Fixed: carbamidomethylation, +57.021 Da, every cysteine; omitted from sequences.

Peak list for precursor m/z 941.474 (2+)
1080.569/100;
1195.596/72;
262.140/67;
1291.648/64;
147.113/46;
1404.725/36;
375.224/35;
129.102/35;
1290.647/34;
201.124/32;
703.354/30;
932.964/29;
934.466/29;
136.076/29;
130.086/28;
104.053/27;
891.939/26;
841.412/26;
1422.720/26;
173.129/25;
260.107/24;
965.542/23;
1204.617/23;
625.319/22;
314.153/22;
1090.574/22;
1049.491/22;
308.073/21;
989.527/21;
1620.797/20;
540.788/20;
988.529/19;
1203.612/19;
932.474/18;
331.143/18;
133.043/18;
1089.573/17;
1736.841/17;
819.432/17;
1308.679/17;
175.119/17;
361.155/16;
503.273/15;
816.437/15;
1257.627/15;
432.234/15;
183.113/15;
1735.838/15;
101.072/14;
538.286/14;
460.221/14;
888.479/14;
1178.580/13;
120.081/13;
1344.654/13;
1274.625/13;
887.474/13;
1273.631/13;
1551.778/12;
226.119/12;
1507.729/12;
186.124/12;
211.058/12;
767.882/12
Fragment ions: 147.113 y1+ +K; 262.140 y2+ +D; 375.224 y3+ +L; 538.286 y4+ +Y; 625.319 y5+ +S; 965.542 y8+ +RLA; 1080.569 y9+ +D; 540.788 y9++; 1195.596 y10+ +N[Deamidated]; 1308.679 y11+ +L; 1422.720 y12+ +N; 841.412 y14++ +MQ; 891.939 y15++ +T; 201.124 b2+ +VT; 460.221 b4+ +MQ; 1257.627 b11+; 1344.654 b12+ +S; 1507.729 b13+ +Y; 1620.797 b14+ +L; 1735.838 b15+ +D; 129.102 y1-H2O+; 130.086 y1-NH3+; 1178.580 y10-NH3+; 1291.648 y11-NH3+; 1404.725 y12-H2O+; 703.354 y12-NH3++; 183.113 b2-H2O+; 314.153 b3-H2O+; 173.129 a2+; 932.474 parent-H2O++; 932.964 parent-NH3++; 260.107 MQ internal; 361.155 TMQ internal; 101.072 imm(Q); 104.053 imm(M); 136.076 imm(Y); 1736.841 b15+ iso1
ID: VTMQNLN[Deamidated]DRLASYLDK - almost certain, 99%
Modified residues: deamidation on N7 | Precursor neutral mass: 1880.933 Da | Order taken from the database: M3-Q4, R9-A11

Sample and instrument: The sample was taken from Homo sapiens. The protein sample was treated with trypsin for digestion. For these spectra the fragmentation method was HCD.